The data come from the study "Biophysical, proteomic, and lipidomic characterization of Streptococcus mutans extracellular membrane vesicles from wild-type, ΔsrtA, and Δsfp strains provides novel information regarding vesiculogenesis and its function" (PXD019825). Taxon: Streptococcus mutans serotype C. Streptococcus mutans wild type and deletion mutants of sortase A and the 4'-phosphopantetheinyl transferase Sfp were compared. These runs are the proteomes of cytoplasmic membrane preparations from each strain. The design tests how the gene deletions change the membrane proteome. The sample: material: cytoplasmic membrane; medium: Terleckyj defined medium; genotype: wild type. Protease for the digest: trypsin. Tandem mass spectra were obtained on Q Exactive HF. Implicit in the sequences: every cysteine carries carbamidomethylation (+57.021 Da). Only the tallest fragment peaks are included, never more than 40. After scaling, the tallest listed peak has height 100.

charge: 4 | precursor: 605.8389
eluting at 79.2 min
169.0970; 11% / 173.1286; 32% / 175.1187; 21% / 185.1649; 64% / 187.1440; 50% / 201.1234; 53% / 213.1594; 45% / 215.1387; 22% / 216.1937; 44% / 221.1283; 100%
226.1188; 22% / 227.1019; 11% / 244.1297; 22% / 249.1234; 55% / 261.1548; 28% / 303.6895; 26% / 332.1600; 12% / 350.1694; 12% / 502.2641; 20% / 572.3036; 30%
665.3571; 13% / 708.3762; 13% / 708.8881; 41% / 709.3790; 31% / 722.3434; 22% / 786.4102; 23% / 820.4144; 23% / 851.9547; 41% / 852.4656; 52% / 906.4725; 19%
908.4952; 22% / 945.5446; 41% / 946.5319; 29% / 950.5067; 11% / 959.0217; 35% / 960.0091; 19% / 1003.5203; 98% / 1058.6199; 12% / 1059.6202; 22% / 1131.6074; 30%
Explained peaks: y2 +NK = 261.1548 | y6 = 722.3434 | y8 +AL = 906.4725 | y9 +P = 1003.5203 | y9^2 = 502.2641 | y10 +K = 1131.6074 | y15^2 = 851.9547 | y16^2 +I = 908.4952 | y17^2 +T = 959.0217 | y2-NH3 = 244.1297 | y17-NH3^2 = 950.5067 | int(TFT-H2O) = 332.1600 | int(TFT) = 350.1694
Candidate sequences: {"GVVTFTISQDKIKPALDQAFNK": "90%"}
Formula: C110H178N28O33
Theoretical neutral mass: 2419.3111 Da
Error: +6.3 ppm
Matched intensity: 29%
Backbone bonds with an ion: 8 of 21
From protein: Trigger factor (tig, Q8CWZ6)
Species: Streptococcus mutans
Neutral mass: 2419.326 Da
Stretches of unproven order: G1-F5, S8-I12, A15-L16, D17-F20, N21-K22